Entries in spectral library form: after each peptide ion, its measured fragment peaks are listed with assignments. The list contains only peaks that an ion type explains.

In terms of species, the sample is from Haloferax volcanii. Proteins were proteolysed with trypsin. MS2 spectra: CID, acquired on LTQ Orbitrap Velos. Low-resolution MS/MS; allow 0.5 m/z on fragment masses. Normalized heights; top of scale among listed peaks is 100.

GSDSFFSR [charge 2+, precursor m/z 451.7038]
759.3, 2 [y6 iso1]; 758.4, 24 [y6]; 728.4, 3 [b7]; 644.4, 2 [y5 iso1]
643.4, 20 [y5]; 641.3, 6 [b6]; 623.2, 3 [b6-H2O]; 557.3, 2 [y4 iso1]
556.3, 26 [y4]; 494.2, 17 [b5]; 476.2, 11 [b5-H2O]; 442.7, 100 [prec-H2O++]
423.2, 3 [y7++]; 410.2, 1 [y3 iso1]; 409.3, 36 [y3]; 379.7, 7 [y6++]
370.8, 3 [y6-H2O++]; 347.1, 14 [b4]; 329.1, 2 [b4-H2O]; 262.1, 9 [y2]
260.1, 3 [b3]; 242.1, 6 [b3-H2O]; 175.1, 2 [y1]; 145.0, 2 [b2]
Confidence: almost certain

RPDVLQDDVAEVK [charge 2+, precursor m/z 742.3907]
1338.7, 19 [b12 iso1]; 1337.8, 36 [b12]; 1327.8, 10 [y12]; 1239.6, 48 [b11 iso1]
1238.6, 100 [b11]; 1231.6, 11 [y11 iso1]; 1230.6, 26 [y11]; 1214.6, 7 [y11-NH3 iso1]
1213.6, 16 [y11-NH3]; 1116.6, 19 [y10 iso1]; 1115.6, 37 [y10]; 1110.6, 12 [b10 iso1]
1109.6, 30 [b10]; 1039.7, 13 [b9 iso1]; 1038.5, 36 [b9]; 940.5, 39 [b8 iso1]
939.4, 87 [b8]; 886.4, 6 [y8-NH3]; 825.5, 14 [b7 iso1]; 824.4, 42 [b7]
733.2, 48 [prec-H2O++]; 709.5, 9 [b6]; 669.5, 6 [b12++]; 661.4, 9 [y6 iso1]
660.4, 40 [y6]; 581.3, 6 [b5]; 555.4, 31 [b10++]; 546.5, 14 [y5 iso1]
545.3, 50 [y5]; 519.7, 16 [b9++]; 468.3, 9 [b4]; 446.2, 10 [y4]
369.1, 23 [b3]; 357.2, 7 [y3-H2O]; 254.1, 12 [b2]; 246.2, 15 [y2]
Confidence: almost certain